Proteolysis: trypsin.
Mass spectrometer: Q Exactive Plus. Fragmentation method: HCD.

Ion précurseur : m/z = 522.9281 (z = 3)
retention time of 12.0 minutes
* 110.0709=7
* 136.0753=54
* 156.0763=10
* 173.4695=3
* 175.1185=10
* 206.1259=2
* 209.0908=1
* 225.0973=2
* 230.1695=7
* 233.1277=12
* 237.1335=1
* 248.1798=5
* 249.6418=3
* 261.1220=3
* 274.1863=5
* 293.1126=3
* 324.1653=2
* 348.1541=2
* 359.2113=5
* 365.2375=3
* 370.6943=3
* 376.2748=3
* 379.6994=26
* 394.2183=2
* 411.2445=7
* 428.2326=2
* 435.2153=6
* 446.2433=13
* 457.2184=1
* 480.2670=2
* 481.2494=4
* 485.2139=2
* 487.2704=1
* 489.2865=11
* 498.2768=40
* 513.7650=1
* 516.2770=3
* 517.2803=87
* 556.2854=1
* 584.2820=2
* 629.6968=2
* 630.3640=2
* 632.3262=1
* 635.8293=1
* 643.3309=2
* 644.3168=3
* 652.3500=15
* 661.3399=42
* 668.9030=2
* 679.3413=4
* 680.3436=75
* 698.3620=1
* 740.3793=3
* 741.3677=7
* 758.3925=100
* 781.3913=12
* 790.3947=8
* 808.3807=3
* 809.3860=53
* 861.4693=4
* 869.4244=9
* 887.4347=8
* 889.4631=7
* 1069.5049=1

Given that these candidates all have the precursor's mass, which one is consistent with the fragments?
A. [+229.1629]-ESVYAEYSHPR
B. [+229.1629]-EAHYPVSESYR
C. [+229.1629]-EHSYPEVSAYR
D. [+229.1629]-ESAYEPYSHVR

Choose D, [+229.1629]-ESAYEPYSHVR.

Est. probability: 0.99
Fragment ions:
immonium H 110.0709
immonium Y 136.0753
y1 175.1185
y3 2+ 206.1259
int. SH 225.0973
cleaved tag 230.1695
int. PY-CO 233.1277
int. HV 237.1335
y4 2+ 249.6418
int. PY 261.1220
y2 274.1863
int. YE 293.1126
int. SHV 324.1653
int. PYS 348.1541
b1 359.2113
y6-H2O 2+ 370.6943
y6 2+ 379.6994
y3-NH3 394.2183
y3 411.2445
b2-H2O 428.2326
y7-H2O 2+ 435.2153
b2 446.2433
y4-H2O 480.2670
y4-NH3 481.2494
int. PYSH 485.2139
a3 489.2865
y4 498.2768
b3 517.2803
int. PYSHV 584.2820
y5-H2O 643.3309
y5-NH3 644.3168
a4 652.3500
y5 661.3399
b4 680.3436
y6-H2O 740.3793
y6-NH3 741.3677
y6 758.3925
a5 781.3913
b5 809.3860
y7-H2O 869.4244
y7 887.4347
b7 1069.5049